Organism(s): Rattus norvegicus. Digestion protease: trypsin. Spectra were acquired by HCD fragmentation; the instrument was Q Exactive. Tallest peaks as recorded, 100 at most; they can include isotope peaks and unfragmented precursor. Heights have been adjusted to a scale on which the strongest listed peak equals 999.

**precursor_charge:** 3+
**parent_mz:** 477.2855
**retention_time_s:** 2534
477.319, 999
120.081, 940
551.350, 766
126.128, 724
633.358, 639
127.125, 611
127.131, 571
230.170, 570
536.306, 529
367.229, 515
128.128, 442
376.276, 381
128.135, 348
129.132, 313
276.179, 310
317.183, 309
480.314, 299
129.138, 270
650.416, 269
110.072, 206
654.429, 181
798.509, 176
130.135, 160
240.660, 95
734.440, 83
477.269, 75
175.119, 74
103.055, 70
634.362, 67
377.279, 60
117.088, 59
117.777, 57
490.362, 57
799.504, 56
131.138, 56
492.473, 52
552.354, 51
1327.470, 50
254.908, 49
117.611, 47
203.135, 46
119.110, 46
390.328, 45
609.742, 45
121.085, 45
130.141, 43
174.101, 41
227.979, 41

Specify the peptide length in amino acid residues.
Residue count: 8.

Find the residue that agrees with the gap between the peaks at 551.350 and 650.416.
Observed 99.066, residue mass 99.068, matched to valine (V).

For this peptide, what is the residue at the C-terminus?
The residue is lysine (K).

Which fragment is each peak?
110.072 imm. H; 120.081 imm. F; 121.085 imm. F iso1; 126.128 reporter; 127.125 reporter; 127.131 reporter; 128.128 reporter; 128.135 reporter; 129.132 reporter; 129.138 reporter; 130.135 reporter; 130.141 reporter; 131.138 reporter; 230.170 cleaved tag; 240.660 b2^2; 276.179 b3^2; 317.183 y3^2; 367.229 b1; 376.276 y1; 377.279 y1 iso1; 480.314 b2; 536.306 y2; 551.350 b3; 552.354 b3 iso1; 633.358 y3; 634.362 y3 iso1; 650.416 b4

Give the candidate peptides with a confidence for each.
[+229.1629]-HIAVFPC[+57.0215]K[+229.1629] (confidence 99%)

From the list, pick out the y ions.
y1, y2 and y3.

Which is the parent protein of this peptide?
Eukaryotic translation initiation factor 5B (Eif5b, B2GUV7), residues 1082 to 1089 (other genes whose proteins hold it: 2).